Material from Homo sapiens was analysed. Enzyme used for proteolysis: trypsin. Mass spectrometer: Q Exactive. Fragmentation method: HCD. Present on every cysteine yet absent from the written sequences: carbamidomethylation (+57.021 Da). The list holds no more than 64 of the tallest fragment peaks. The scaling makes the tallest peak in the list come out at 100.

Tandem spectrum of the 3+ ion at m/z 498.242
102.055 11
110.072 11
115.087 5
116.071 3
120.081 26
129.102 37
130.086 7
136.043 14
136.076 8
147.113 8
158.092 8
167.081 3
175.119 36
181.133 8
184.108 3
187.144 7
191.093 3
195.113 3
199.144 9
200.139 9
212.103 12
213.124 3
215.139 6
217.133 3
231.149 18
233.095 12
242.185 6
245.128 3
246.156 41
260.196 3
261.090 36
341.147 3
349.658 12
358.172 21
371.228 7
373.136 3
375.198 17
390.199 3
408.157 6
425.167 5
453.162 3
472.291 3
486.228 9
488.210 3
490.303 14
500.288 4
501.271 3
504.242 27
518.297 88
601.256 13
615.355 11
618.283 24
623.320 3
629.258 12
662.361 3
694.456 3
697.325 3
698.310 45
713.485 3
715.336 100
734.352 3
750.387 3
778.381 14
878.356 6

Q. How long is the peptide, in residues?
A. Its length is 12 residues.

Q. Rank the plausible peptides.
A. KIEFPM[Dioxidation]PNEEAR
Reliability: probable, 90%
Other contenders: -

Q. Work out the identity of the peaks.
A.
102.055,immonium E
120.081,immonium F
158.092,y1-NH3
175.119,y1
184.108,internal PN-CO
212.103,internal PN
217.133,internal FP-CO
233.095,internal PM[Dioxidation]-CO
242.185,b2
245.128,internal FP
246.156,y2
261.090,internal PM[Dioxidation]
341.147,internal PNE
349.658,y6-NH3^2
358.172,y6^2
371.228,b3
373.136,internal NEE
375.198,y3
390.199,internal IEF
408.157,internal FPM[Dioxidation]
486.228,y4-H2O
488.210,y8^2
490.303,a4
500.288,b4-H2O
501.271,b4-NH3
504.242,y4
518.297,b4
601.256,y5-NH3
615.355,b5
618.283,y5
697.325,y6-H2O
698.310,y6-NH3
715.336,y6
750.387,a6
778.381,b6
878.356,y7

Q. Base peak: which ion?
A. The signal at m/z 715.336 is annotated y6: the last 6 residues (PNEEAR), charge 1+.

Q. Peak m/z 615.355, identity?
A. The peak at m/z 615.355 is the ion b5, which here means the first 5 residues (KIEFP), charge 1+.